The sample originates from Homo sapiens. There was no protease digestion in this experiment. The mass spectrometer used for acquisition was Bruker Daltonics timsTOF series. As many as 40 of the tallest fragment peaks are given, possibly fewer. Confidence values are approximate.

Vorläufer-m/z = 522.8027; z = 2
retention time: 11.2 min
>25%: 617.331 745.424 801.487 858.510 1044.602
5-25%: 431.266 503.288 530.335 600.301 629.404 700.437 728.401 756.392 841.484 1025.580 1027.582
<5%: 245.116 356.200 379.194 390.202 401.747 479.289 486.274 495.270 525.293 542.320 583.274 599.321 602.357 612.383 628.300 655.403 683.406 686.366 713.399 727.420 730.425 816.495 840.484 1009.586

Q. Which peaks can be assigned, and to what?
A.
m/z 390.20: y3 +QSR
m/z 503.29: y4 +L
m/z 617.33: y5 +N
m/z 745.42: y6 +K
m/z 858.51: y7 +I
m/z 479.29: y8++ +V
m/z 542.32: b5
m/z 655.40: b6 +L
m/z 245.12: y2-NH3
m/z 599.32: y5-H2O
m/z 600.30: y5-NH3
m/z 727.42: y6-H2O
m/z 728.40: y6-NH3
m/z 840.48: y7-H2O
m/z 841.48: y7-NH3
m/z 525.29: b5-NH3
m/z 1044.60: precursor

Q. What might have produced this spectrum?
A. SVIKNLQSR [high, 90%]
Probably mixed in: ELTAVVQKR (2+), giving y3 431.27, y4 530.34, y5 629.40, y6 700.44, y7 801.49